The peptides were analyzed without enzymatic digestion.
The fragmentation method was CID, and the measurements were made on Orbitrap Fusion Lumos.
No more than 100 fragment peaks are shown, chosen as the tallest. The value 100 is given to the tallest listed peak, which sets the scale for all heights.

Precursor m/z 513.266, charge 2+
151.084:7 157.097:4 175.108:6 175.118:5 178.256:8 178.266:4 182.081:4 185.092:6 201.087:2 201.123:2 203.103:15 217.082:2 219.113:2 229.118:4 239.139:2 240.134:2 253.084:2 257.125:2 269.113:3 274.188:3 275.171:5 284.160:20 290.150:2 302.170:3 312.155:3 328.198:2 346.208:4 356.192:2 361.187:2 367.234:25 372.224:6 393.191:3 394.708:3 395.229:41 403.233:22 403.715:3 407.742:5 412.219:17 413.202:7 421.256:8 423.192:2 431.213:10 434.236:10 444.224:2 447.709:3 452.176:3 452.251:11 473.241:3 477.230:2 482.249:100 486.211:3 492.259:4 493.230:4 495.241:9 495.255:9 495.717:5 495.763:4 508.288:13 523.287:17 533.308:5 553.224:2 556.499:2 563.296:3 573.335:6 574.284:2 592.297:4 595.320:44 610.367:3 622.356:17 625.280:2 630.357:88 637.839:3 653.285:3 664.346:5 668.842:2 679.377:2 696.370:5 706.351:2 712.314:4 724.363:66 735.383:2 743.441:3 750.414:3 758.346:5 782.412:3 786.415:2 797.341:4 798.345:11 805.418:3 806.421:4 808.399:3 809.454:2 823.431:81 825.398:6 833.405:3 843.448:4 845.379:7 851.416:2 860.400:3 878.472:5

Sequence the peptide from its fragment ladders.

The precursor has m/z 513.266 and charge 2+, which gives a neutral mass of 1024.517 Da.

y-ion series, C-terminus onward, starting at 19.018 (water plus a proton):
y1 175.118: +156.100 = R
y2 274.188: +99.070 = V
y3 421.256: +147.068 = F
y4 508.288: +87.032 = S
y5 595.320: +87.032 = S
y6 724.363: +129.043 = E
y7 823.431: +99.068 = V
Subtracting the last y ion from MH+: 202.09 = a gap that fits A + M, or C + V, or T + T (order open)

From the N-terminus, the b series, with one proton (1.007) as its origin:
b2 203.103: +202.096 = a gap that fits A + M, or C + V, or T + T (order open)
b3 302.170: +99.067 = V
b4 431.213: +129.043 = E
b? 851.416: +420.203 = an open gap
Step from the final b ion to the whole peptide (MH+ - H2O): 156.10 = R

These singly charged ions give only part of the sequence: [gap 202.096]VESSFVR.

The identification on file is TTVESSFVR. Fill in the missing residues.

202.096 Da is TT, whose residues add up to 202.095.
The peptide's calculated mass is 1024.519 Da.

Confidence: near certain, 99%
Matched peaks:
823.431 y7+
724.363 y6+
595.320 y5+
284.160 b3-H2O+
412.219 y7++
203.103 b2+
508.288 y4+
431.213 b4+
421.256 y3+
413.202 b4-H2O+
185.092 b2-H2O+
175.108 a2+
175.118 y1+
302.170 b3+
805.418 y7-H2O+
274.188 y2+
833.405 b8-H2O+
851.416 b8+
706.351 y6-H2O+